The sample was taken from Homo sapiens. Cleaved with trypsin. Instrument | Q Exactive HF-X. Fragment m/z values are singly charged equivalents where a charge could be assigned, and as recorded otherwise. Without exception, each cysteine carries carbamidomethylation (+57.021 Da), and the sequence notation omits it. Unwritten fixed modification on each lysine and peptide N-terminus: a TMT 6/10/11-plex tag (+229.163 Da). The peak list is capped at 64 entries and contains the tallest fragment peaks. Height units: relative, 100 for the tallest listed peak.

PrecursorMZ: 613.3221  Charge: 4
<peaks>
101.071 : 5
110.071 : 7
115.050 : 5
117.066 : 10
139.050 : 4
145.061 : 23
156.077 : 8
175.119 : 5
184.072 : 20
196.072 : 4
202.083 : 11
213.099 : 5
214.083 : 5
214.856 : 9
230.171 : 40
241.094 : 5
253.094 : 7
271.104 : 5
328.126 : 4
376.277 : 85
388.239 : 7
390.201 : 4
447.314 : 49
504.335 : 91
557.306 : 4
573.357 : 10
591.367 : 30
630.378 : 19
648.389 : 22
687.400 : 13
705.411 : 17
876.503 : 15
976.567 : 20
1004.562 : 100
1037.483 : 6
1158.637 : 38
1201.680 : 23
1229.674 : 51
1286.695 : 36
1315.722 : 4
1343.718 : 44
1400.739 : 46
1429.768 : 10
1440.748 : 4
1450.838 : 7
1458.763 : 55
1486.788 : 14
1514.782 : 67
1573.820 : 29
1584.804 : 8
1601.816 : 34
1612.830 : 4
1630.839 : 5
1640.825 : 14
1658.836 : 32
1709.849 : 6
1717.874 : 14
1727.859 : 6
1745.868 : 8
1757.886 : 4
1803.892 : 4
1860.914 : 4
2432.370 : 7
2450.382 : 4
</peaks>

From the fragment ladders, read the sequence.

Charge 4+ and m/z 613.3221 put the neutral mass of the precursor at 2449.259 Da.

y-ion series, C-terminus onward, starting at 19.018 (water plus a proton):
y1 376.277: +357.259 = K(+229.16)
y2 447.314: +71.037 = A
y3 504.335: +57.021 = G
y4 591.367: +87.032 = S
y5 648.389: +57.022 = G
y6 705.411: +57.022 = G
Step from the last y ion to MH+: 1744.86 = residues left unassigned

b series, reading in from the N-terminus, initial value a proton (1.007):
b1 390.201: +389.194 = C(+57.02) with the terminal +229.16
b3 876.503: +486.302 = a gap (could be E + K(+229.16), in either order)
b4 1004.562: +128.059 = Q
b6 1158.637: +154.075 = a gap (could be G + P, in either order)
b7 1229.674: +71.037 = A
b8 1286.695: +57.021 = G
b9 1343.718: +57.023 = G
b10 1400.739: +57.021 = G
b? 1514.782: +114.043 = maybe N, or G + G
b? 1601.816: +87.034 = S
b? 1658.836: +57.020 = G
b? 1745.868: +87.032 = S

Reading, N- to C-terminus: C<486.302>Q<154.075>AGGG<114.043>SGSGGSGAK (unresolved stretches are given as masses).

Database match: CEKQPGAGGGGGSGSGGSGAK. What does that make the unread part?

EK[+229.1629] weighs 486.300, for the gap of 486.302.
PG weighs 154.074, for the gap of 154.075.
GG weighs 114.043, for the gap of 114.043.
The peptide's calculated mass is 2449.259 Da.

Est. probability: 99%
Fragment assignments: 376.277 -> y1 +K | 447.314 -> y2 +A | 504.335 -> y3 +G | 591.367 -> y4 +S | 648.389 -> y5 +G | 705.411 -> y6 +G | 390.201 -> b1 +C | 876.503 -> b3 +EK | 1004.562 -> b4 +Q | 1158.637 -> b6 +PG | 1229.674 -> b7 +A | 1286.695 -> b8 +G | 1343.718 -> b9 +G | 1400.739 -> b10 +G | 1514.782 -> b12 +GG | 1601.816 -> b13 +S | 1658.836 -> b14 +G | 1745.868 -> b15 +S | 573.357 -> y4-18 | 630.378 -> y5-18 | 687.400 -> y6-18 | 1640.825 -> b14-18 | 1727.859 -> b15-18 | 976.567 -> a4 | 1201.680 -> a7 | 1315.722 -> a9 | 1486.788 -> a12 | 1573.820 -> a13 | 1630.839 -> a14 | 1717.874 -> a15 | 115.050 -> int(GG) | 117.066 -> int(GS-28) | 145.061 -> int(GS) | 184.072 -> int(GGS-18) | 202.083 -> int(GGS) | 101.071 -> immonium Q | 230.171 -> whole tag